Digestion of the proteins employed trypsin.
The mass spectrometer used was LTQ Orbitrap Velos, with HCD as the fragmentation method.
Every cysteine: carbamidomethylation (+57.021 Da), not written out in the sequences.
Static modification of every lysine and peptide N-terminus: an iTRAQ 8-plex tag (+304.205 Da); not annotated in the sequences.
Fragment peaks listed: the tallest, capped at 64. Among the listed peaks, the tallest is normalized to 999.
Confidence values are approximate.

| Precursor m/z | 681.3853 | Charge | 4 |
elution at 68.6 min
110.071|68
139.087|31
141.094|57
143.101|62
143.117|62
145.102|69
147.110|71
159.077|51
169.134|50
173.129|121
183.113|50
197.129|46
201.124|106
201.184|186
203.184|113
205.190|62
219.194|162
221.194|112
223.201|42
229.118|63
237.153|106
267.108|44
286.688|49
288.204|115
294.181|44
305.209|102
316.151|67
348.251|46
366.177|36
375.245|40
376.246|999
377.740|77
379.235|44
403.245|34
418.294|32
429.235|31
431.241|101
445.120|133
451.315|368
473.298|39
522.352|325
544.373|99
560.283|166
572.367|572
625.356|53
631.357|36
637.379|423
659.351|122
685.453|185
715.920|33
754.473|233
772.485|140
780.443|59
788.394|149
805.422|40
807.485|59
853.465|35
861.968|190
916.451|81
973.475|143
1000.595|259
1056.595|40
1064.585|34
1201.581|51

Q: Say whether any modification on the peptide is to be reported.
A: No.

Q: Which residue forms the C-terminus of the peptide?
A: K (lysine).

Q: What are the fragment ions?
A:
m/z 451.315: y1 +K
m/z 522.352: y2 +A
m/z 637.379: y3 +D
m/z 807.485: y5 +GI
m/z 1064.585: y7 +EQ
m/z 861.968: y13++
m/z 376.246: b1 +A
m/z 473.298: b2 +P
m/z 572.367: b3 +V
m/z 685.453: b4 +L
m/z 772.485: b5 +S
m/z 1000.595: b7 +ID
m/z 715.920: b11++
m/z 780.443: b12++ +E
m/z 754.473: b5-H2O
m/z 348.251: a1
m/z 544.373: a3
m/z 169.134: int PV-CO
m/z 173.129: int LS-CO
m/z 183.113: int LS-H2O
m/z 197.129: int PV
m/z 201.124: int LS
m/z 229.118: int ID
m/z 267.108: int HE
m/z 294.181: int PPV
m/z 316.151: int SID
m/z 366.177: int VHE
m/z 429.235: int LSID
m/z 431.241: int PPVH
m/z 560.283: int PPVHE
m/z 625.356: int PVLSID
m/z 659.351: int PPVHEV
m/z 110.071: immonium H
m/z 305.209: intact tag

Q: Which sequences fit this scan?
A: APVLSIDPPVHEVEQGIDAK
Confidence: 99%
Also possible: n/a

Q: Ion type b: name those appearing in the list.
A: b1, b2, b3, b4, b5, b7, b11 and b12.